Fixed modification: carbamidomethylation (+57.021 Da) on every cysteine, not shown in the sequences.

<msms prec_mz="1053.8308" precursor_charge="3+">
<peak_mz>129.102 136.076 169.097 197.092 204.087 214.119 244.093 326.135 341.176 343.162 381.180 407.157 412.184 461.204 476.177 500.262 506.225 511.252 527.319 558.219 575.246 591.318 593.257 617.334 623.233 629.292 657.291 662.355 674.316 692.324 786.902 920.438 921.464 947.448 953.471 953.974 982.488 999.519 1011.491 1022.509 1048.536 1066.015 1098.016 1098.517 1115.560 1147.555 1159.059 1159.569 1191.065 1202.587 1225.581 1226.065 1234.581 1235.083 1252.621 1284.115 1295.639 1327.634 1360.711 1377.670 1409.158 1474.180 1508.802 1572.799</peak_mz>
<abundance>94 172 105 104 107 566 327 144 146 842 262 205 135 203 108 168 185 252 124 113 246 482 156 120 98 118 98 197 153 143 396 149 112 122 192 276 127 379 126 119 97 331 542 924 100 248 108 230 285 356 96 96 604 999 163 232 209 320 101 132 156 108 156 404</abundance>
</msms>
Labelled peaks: y3 381.180, y5 591.318, y6 662.355, y8 920.438, y9 1048.536, y12 1360.711, y14 1572.799, y14++ 786.902, y17++ 953.471, y20++ 1098.016, y21++ 1147.555, y22++ 1191.065, y23++ 1234.581, y24++ 1284.115, y25++ 1327.634, y26++ 1409.158, b2 214.119, b3 343.162, b4 506.225, b5 593.257, b6 692.324, y1-H2O 129.102, y5-CH4SO 527.319, y14-CH4SO 1508.802, y17-CH4SO++ 921.464, y20-CH4SO++ 1066.015, y21-CH4SO++ 1115.560, y22-CH4SO++ 1159.059, y23-CH4SO++ 1202.587, y23-H2O++ 1225.581, y23-NH3++ 1226.065, y25-CH4SO++ 1295.639, b2-NH3 197.092, b3-NH3 326.135, b5-H2O 575.246, b6-H2O 674.316, b9-H2O 947.448, internal-AP 169.097, internal-NE 244.093, internal-NEY 407.157, internal-PDQA 412.184, imm(Y) 136.076, y17++ 13C 953.974, y20++ 13C 1098.517, y22-CH4SO++ 13C 1159.569, y23++ 13C 1235.083
Leading candidate: VNEYSVSSVSSDSM(+15.99)VPDQALKEEAPISM(+15.99)K
Assignment confidence: 0.99
Alternatives: n/a
Modifications: oxidation on M14 and oxidation on M28
Chemical formula: C132H215N33O52S2
Theoretical neutral mass: 3158.4635 Da
Protein match: RAF-like serine/threonine-protein kinase 24 (RAF24, O64768)
Location: 579-607
Organism: Arabidopsis thaliana
Measured neutral mass: 3158.471 Da

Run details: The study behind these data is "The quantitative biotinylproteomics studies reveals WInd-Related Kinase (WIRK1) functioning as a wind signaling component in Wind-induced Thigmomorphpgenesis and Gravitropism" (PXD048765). The biological source of the sample is Arabidopsis thaliana. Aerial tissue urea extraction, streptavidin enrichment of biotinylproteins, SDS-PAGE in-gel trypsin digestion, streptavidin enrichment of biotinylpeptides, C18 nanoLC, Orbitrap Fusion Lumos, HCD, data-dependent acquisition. Conditions of this sample: material: aerial parts; treatment: wind 4 m/s for 5 min; genotype: MKK1-TurboID transgenic. The peptides were measured on Orbitrap Fusion Lumos.